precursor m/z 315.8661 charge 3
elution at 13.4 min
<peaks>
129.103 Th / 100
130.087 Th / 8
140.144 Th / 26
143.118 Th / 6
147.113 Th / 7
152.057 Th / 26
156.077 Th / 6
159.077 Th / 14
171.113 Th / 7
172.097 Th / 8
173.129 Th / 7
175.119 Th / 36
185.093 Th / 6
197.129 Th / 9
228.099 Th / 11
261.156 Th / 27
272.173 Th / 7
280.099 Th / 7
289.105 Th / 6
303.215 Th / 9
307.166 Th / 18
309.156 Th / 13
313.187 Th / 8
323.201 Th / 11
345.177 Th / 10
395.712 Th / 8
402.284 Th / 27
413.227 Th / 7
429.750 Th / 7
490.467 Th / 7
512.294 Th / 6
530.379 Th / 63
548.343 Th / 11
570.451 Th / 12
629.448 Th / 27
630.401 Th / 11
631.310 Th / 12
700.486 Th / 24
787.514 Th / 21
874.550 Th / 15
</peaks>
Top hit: ASSAVKVKR
How sure: 99%
Also possible: none
Molecular formula: C40H76N14O12
Calculated monoisotopic mass: 944.5767 Da
Precursor error: -0.3 ppm
Explained intensity: 41%
Source protein: TAR DNA-binding protein 43 (TARDBP, Q13148)
Neutral mass: 944.576 Da
Marked peaks:
<peaks>
129.103 Th / 100 (n/a)
130.087 Th / 8 (n/a)
140.144 Th / 26 (n/a)
143.118 Th / 6 (n/a)
147.113 Th / 7 (n/a)
152.057 Th / 26 (n/a)
156.077 Th / 6 (n/a)
159.077 Th / 14 (b2)
171.113 Th / 7 (n/a)
172.097 Th / 8 (n/a)
173.129 Th / 7 (n/a)
175.119 Th / 36 (y1)
185.093 Th / 6 (n/a)
197.129 Th / 9 (n/a)
228.099 Th / 11 (b3-H2O)
261.156 Th / 27 (n/a)
272.173 Th / 7 (n/a)
280.099 Th / 7 (n/a)
289.105 Th / 6 (n/a)
303.215 Th / 9 (y2)
307.166 Th / 18 (n/a)
309.156 Th / 13 (n/a)
313.187 Th / 8 (b7-H2O 2+)
323.201 Th / 11 (n/a)
345.177 Th / 10 (internal SSAV)
395.712 Th / 8 (n/a)
402.284 Th / 27 (y3)
413.227 Th / 7 (n/a)
429.750 Th / 7 (n/a)
490.467 Th / 7 (n/a)
512.294 Th / 6 (n/a)
530.379 Th / 63 (y4)
548.343 Th / 11 (n/a)
570.451 Th / 12 (n/a)
629.448 Th / 27 (y5)
630.401 Th / 11 (n/a)
631.310 Th / 12 (n/a)
700.486 Th / 24 (y6)
787.514 Th / 21 (y7)
874.550 Th / 15 (y8)
</peaks>

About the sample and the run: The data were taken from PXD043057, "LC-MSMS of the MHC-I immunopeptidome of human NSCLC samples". Biological source: Homo sapiens. Sample details: material: lung tumor tissue; clinical group: non-small cell lung carcinoma; extract: MHC class I immunoprecipitation (W6/32), eluted peptides. Enzyme field: none; sample not digested. Acquisition was done on orbitrap.